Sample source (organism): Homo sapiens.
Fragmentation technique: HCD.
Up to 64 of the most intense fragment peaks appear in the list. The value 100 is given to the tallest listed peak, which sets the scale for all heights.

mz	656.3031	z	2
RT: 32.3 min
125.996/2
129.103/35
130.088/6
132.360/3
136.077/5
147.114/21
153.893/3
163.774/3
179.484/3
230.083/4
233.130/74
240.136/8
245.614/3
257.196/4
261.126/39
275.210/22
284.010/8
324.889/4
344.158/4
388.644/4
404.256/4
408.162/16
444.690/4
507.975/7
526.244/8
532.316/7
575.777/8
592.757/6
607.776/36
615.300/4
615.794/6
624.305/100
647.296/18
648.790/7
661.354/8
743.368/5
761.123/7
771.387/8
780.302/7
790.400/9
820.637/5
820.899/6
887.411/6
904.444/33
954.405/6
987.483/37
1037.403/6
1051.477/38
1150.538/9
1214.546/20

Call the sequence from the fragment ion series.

From precursor m/z 656.3031 and charge 2+, the neutral mass comes to 1310.592 Da.

The y ions, taken from the C-terminus, build up from water plus a proton (19.018):
y1 147.114: +128.096 = K
y2 275.210: +128.096 = K
y3 404.256: +129.046 = E
y4 532.316: +128.060 = Q
y5 661.354: +129.038 = E
y6 790.400: +129.046 = E
y7 904.444: +114.044 = N
y8 1051.477: +147.033 = M(+15.99)
y9 1214.546: +163.069 = Y
Remaining mass between the last y ion and MH+: 97.05 = P

Beginning at a proton (1.007), read the b ions from the N-terminus:
b2 261.126: +260.119 = maybe L/I + M(+15.99), or P + Y; order not shown
b3 408.162: +147.036 = M(+15.99)
b? 1037.403: +629.241 = a gap, left open
Final b -> MH+ less water: 256.19 = perhaps K + K

Peptide: PYM(ox)NEEQEKK | calculated mass: 1310.581 Da.

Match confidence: 0.99
Fragment annotation: {"129.10": "y1-H2O", "130.09": "y1-NH3", "136.08": "imm Y", "147.11": "y1", "233.13": "a2", "261.13": "b2", "275.21": "y2", "404.26": "y3", "408.16": "b3", "526.24": "y8++", "532.32": "y4", "575.78": "y9-CH4SO++", "607.78": "y9++", "624.31": "precursor-CH4SO++", "647.30": "precursor-H2O++", "661.35": "y5", "790.40": "y6", "887.41": "y7-NH3", "904.44": "y7", "987.48": "y8-CH4SO", "1037.40": "b8", "1051.48": "y8", "1150.54": "y9-CH4SO", "1214.55": "y9"}